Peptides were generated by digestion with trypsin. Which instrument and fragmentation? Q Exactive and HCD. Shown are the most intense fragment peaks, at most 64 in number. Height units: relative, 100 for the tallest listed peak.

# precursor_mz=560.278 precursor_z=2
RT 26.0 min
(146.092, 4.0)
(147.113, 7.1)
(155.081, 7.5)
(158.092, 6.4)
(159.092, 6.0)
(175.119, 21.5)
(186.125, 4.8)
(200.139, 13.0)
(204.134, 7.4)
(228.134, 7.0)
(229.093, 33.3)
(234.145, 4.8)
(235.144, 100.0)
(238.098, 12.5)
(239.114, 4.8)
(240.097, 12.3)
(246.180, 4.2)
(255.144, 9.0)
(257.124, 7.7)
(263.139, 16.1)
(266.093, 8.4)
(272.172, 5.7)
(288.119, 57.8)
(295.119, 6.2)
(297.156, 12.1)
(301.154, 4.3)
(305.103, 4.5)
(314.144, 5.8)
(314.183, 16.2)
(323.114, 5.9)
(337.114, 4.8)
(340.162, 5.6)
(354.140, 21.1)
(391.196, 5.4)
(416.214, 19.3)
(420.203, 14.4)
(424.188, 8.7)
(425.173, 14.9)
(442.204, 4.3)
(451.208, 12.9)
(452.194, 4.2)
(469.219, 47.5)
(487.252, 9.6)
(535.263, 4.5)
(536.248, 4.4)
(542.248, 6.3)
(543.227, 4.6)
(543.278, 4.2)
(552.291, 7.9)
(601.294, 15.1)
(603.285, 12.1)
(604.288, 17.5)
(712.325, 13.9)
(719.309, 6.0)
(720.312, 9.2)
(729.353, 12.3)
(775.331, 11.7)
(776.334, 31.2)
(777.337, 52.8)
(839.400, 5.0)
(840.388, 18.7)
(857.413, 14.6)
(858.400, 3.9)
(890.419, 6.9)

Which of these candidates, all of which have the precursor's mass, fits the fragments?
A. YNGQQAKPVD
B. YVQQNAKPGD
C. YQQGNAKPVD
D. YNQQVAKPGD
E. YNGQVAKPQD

B = YVQQNAKPGD.

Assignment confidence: 0.99
Interpreted peaks:
- a2, 235.144
- b2, 263.139
- y3, 288.119
- y6++, 301.154
- QNA internal, 314.144
- NAK internal, 314.183
- b3, 391.196
- y4, 416.214
- y8-H2O++, 420.203
- QQNA internal, 442.204
- y5, 487.252
- y6, 601.294
- y7-NH3, 712.325
- y7, 729.353
- y8-H2O, 839.400
- y8-NH3, 840.388
- y8, 857.413